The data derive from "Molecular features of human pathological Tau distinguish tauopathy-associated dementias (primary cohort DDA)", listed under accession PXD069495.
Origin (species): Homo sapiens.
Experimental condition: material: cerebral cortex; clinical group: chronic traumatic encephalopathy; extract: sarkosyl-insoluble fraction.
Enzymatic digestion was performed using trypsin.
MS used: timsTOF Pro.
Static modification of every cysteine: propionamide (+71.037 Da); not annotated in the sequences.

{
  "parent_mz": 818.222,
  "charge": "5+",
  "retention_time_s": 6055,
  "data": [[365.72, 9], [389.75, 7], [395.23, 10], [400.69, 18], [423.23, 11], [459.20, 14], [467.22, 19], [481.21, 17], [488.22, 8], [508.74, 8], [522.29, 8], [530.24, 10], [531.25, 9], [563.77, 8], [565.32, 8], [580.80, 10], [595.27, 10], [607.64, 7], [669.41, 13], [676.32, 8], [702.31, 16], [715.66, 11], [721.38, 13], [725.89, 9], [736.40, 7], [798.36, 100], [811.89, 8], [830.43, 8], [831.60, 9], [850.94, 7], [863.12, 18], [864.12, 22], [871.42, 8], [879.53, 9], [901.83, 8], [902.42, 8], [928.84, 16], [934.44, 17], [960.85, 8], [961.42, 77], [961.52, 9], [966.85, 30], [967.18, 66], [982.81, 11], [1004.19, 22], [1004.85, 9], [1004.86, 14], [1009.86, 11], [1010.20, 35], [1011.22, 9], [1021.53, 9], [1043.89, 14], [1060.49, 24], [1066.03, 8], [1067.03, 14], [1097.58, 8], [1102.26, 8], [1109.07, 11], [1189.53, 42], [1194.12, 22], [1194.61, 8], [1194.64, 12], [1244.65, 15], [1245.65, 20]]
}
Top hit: (+27.99)-VMDRPGNYVEPTIVTGLGHDASIAHTETFAPILYVFK (confidence 35%)
Ion assignments:
ion	m/z
b8++	481.21
b4	530.24
b10++	595.27
b7	798.36
y24+++	863.12
y7	879.53
b8	961.42
y27+++	966.85
y27+++ 13C	967.18
y28+++	1009.86
y28+++ 13C	1010.20
b9	1060.49
y20++	1109.07
b10	1189.53
y22++	1194.12
y23++	1244.65